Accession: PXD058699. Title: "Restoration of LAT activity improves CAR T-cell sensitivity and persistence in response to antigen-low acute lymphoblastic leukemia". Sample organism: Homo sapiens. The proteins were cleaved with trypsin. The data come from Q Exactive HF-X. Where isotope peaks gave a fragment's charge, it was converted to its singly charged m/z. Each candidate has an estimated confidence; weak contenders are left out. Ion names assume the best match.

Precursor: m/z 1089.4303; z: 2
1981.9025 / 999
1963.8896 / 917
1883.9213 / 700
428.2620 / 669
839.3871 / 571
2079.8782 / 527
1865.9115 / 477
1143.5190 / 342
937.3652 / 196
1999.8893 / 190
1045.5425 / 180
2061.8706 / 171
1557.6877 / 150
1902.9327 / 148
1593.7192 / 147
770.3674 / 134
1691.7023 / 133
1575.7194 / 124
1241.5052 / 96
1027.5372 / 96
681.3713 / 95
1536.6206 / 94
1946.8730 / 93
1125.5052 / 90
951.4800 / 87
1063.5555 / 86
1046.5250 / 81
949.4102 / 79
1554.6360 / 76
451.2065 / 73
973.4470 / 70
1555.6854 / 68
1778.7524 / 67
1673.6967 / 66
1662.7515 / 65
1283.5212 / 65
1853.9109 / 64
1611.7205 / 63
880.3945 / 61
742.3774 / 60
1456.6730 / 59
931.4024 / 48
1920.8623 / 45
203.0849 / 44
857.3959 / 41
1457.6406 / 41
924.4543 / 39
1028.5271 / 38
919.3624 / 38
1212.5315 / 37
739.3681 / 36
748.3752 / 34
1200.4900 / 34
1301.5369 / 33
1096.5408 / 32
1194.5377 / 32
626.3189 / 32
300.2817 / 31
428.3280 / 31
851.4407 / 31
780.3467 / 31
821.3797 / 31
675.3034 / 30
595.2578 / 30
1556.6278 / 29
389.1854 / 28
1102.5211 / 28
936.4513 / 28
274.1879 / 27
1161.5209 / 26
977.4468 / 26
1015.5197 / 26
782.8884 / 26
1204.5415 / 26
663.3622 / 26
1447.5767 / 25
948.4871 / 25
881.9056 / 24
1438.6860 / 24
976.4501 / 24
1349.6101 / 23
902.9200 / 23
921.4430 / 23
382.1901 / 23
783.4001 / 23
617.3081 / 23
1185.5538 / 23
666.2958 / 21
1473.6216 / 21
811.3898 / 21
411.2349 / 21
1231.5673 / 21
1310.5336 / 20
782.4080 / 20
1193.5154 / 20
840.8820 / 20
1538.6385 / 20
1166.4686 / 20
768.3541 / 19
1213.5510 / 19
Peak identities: 428.2620: y4, 839.3871: b8-H3PO4, 1143.5190: y11-H3PO4, 937.3652: b8, 770.3674: b7, 1691.7023: y15-H3PO4, 1241.5052: y11, 681.3713: y7-H3PO4, 949.4102: y9-H3PO4, 880.3945: y8, 203.0849: b2, 919.3624: b8-H2O, 1200.4900: b11-H3PO4, 1301.5369: b12-H3PO4, 595.2578: y5, 389.1854: b4, 274.1879: y2, 1447.5767: y13-H3PO4, 382.1901: PFH internal, 411.2349: y4-NH3
Proposed peptide: AMVSPFHS(+79.97)PPS(+79.97)TPSS(+79.97)PGVR
Posterior probability: 0.95
Close rivals: none
Mods: phosphorylation on S8, phosphorylation on S11 and phosphorylation on S15
Chemical formula: C85H135N24O35P3S
Calculated mass: 2176.8455 Da
Mass error: +0.2 ppm
Explained intensity: 26%
Bond coverage: 8 of 18
Protein match: CapZ-interacting protein (RCSD1, Q6JBY9)
Species: Homo sapiens
Residues the ladder does not order: A1-M2, V3-S4, P5-H7, P9-S11, T12-S14, P16-G17, V18-R19